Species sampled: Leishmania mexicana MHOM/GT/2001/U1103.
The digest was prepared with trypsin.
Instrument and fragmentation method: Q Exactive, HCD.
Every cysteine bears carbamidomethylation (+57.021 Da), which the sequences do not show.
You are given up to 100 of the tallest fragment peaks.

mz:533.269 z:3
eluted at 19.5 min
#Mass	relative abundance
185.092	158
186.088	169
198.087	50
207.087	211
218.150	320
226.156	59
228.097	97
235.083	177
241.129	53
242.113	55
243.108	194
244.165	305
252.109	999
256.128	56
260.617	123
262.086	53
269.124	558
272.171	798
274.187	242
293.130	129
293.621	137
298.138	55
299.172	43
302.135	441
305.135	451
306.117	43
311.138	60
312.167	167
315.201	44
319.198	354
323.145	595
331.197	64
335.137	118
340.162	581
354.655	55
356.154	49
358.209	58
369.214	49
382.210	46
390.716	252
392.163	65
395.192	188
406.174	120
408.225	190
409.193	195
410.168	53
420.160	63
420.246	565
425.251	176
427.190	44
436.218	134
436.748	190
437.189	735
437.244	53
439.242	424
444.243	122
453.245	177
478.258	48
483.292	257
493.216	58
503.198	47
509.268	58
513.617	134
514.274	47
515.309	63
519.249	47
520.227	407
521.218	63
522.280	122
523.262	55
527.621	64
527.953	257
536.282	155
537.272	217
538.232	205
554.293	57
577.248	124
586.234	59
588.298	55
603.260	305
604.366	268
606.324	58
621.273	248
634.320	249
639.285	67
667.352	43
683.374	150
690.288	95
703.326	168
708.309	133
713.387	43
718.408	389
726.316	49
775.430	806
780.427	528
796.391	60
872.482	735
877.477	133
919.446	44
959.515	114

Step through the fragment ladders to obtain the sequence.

For precursor m/z 533.269 and charge 3+: neutral mass 1596.785 Da.

y series, C-terminal residue first, counted from water plus a proton (19.018):
y2 218.150: +199.132 = perhaps A + K (order unknown)
y3 319.198: +101.048 = T
y4 420.246: +101.048 = T
y6 604.366: +184.120 = perhaps A + L/I (order unknown)
y7 718.408: +114.042 = N
y8 775.430: +57.022 = G
y9 872.482: +97.052 = P
y10 959.515: +87.033 = S
Mass difference, last y ion to MH+: 638.28 = an unassigned stretch

b series, read from the N-terminus, starting from a proton (1.007):
b2 252.109: +251.102 = perhaps H + N (order unknown)
b3 323.145: +71.036 = A
b4 437.189: +114.044 = N
b5 538.232: +101.043 = T
b6 639.285: +101.053 = T
b7 726.316: +87.031 = S

Together the steps give <gap 251.102>ANTTSPGN<gap 184.120>TT<gap 199.132>, with each open stretch written as its mass.

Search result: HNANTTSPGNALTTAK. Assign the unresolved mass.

HN weighs 251.102, for the gap of 251.102.
AL weighs 184.121, for the gap of 184.120.
AK weighs 199.132, for the gap of 199.132.
The peptide's calculated mass is 1596.786 Da.

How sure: high, 99%
Peaks accounted for: 218.150 = y2 | 319.198 = y3 | 420.246 = y4 | 604.366 = y6 | 718.408 = y7 | 775.430 = y8 | 872.482 = y9 | 436.748 = y9++ | 959.515 = y10 | 252.109 = b2 | 323.145 = b3 | 437.189 = b4 | 538.232 = b5 | 639.285 = b6 | 726.316 = b7 | 235.083 = b2-NH3 | 305.135 = b3-H2O | 306.117 = b3-NH3 | 420.160 = b4-NH3 | 520.227 = b5-H2O | 260.617 = b5-H2O++ | 621.273 = b6-H2O | 311.138 = b6-H2O++ | 708.309 = b7-H2O | 354.655 = b7-H2O++ | 409.193 = a4 | 185.092 = int SP | 186.088 = int NA | 242.113 = int SPG | 243.108 = int GNA | 269.124 = int PGN | 299.172 = int NAL | 340.162 = int PGNA | 356.154 = int SPGN | 453.245 = int PGNAL | 554.293 = int PGNALT